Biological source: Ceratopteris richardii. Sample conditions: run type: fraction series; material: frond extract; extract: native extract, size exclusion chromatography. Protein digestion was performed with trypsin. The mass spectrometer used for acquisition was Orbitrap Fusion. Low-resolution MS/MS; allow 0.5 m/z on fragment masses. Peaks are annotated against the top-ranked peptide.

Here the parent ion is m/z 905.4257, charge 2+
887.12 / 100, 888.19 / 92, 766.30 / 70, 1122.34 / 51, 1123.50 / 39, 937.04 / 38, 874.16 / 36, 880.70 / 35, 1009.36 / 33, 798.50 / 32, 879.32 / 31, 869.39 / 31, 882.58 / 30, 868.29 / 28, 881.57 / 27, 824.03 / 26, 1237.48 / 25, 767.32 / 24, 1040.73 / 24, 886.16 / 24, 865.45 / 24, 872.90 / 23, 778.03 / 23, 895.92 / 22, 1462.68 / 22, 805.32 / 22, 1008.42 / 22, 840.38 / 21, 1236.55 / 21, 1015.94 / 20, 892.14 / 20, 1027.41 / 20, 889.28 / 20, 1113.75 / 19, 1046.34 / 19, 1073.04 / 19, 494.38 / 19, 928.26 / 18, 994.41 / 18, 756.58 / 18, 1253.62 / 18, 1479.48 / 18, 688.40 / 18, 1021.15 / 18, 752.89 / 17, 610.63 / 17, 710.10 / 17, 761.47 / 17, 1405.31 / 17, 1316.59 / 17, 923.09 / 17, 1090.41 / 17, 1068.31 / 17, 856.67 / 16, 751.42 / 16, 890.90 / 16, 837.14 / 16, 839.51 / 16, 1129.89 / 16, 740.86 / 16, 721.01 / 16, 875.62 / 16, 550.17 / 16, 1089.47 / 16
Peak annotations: [(494.38, "y4"), (766.30, "y7"), (879.32, "y8"), (1008.42, "y9"), (1122.34, "y10"), (1253.62, "y11"), (798.50, "y14^2+"), (688.40, "b6"), (1316.59, "b12"), (1479.48, "b13"), (1027.41, "b9-NH3"), (767.32, "y7 13C"), (1123.50, "y10 13C")]
Sequences that fit: {"VDVDQMNEISNAYGVR": "near certain"}
PTMs: none; Precursor error: +0.3 ppm; Bond coverage: 8 of 15; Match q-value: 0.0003; Protein's organism: Ceratopteris richardii; Residues whose order the peaks leave open: V1-D2, V3-Q5, S10-A12, G14-R16